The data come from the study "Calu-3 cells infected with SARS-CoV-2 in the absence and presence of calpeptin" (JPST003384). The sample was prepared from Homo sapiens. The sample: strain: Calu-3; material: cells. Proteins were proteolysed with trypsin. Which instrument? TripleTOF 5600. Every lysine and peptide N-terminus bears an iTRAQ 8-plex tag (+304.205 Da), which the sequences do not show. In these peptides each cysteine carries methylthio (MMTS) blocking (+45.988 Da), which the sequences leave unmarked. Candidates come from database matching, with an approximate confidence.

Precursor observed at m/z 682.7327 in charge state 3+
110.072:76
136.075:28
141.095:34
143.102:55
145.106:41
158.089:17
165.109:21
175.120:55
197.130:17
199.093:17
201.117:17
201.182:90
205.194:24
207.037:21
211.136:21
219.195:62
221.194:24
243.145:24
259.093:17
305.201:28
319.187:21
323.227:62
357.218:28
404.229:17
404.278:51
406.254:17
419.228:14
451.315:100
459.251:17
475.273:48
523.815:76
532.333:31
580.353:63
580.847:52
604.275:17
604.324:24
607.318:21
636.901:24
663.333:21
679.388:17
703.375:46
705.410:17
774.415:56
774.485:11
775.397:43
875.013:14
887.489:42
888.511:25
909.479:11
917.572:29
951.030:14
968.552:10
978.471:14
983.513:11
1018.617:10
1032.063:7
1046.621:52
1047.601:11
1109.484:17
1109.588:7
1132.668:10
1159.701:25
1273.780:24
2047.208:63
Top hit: RLTLEELLAVEAGATR
Reliability: strong
Close rivals: n/a
Elemental formula: C82[13C]7H156N25[15N]O28 | Calculated mass: 2045.1788 Da | Precursor error: -1.2 ppm | Share of listed intensity explained: 26% | Bond coverage: 7 of 15 | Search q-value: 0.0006 | Protein's organism: Homo sapiens
Peaks accounted for: 175.120 (y1) | 404.229 (y4) | 703.375 (y7) | 774.415 (y8) | 887.489 (y9) | 917.572 (b5) | 1046.621 (b6) | 523.815 (b6²⁺) | 1159.701 (b7) | 580.353 (b7²⁺) | 636.901 (b8²⁺) | 158.089 (y1-NH3) | 1018.617 (a6)